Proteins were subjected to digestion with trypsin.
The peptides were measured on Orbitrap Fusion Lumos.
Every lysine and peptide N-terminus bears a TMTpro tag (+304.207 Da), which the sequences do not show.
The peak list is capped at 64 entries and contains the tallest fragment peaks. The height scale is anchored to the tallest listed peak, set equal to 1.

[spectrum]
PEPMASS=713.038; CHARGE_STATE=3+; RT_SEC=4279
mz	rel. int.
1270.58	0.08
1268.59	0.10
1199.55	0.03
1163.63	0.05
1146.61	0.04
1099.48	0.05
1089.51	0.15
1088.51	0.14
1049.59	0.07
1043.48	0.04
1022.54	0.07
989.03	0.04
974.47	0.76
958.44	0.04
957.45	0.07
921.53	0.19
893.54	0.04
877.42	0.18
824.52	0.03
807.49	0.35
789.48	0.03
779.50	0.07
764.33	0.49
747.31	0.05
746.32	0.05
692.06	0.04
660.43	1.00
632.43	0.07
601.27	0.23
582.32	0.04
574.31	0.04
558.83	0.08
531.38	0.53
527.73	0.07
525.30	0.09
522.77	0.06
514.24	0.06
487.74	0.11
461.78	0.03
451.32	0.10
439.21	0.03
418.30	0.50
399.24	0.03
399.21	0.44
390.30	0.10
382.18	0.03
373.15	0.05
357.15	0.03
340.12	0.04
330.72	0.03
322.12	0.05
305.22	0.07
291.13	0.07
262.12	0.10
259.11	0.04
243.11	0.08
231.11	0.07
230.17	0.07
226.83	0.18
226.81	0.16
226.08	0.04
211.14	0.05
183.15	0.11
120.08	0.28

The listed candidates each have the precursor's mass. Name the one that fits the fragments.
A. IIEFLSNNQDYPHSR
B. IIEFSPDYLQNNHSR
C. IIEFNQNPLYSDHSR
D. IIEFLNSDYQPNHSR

C, namely IIEFNQNPLYSDHSR. The number of matched b and y ions is 5 for A, 5 for B, 16 for C and 5 for D.

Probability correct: 99%
Fragment ions:
* 660.43 = b3
* 974.47 = y8
* 531.38 = b2
* 418.30 = b1
* 764.33 = y6
* 399.21 = y3
* 807.49 = b4
* 120.08 = imm(F)
* 601.27 = y5
* 921.53 = b5
* 877.42 = y7
* 1089.51 = y9 iso1
* 1088.51 = y9
* 183.15 = int PL-CO
* 487.74 = y8++
* 262.12 = int FN
* 390.30 = a1
* 243.11 = int NQ
* 632.43 = a3
* 779.50 = a4
* 1049.59 = b6
* 305.22 = tag ion
* 514.24 = y4
* 1163.63 = b7
* 322.12 = int SDH-H2O
* 211.14 = int PL
* 746.32 = y6-H2O
* 747.31 = y6-NH3
* 340.12 = int SDH
* 893.54 = a5
* 1146.61 = b7-NH3
* 439.21 = y7++
* 789.48 = b4-H2O
* 382.18 = y3-NH3
* 357.15 = int NQN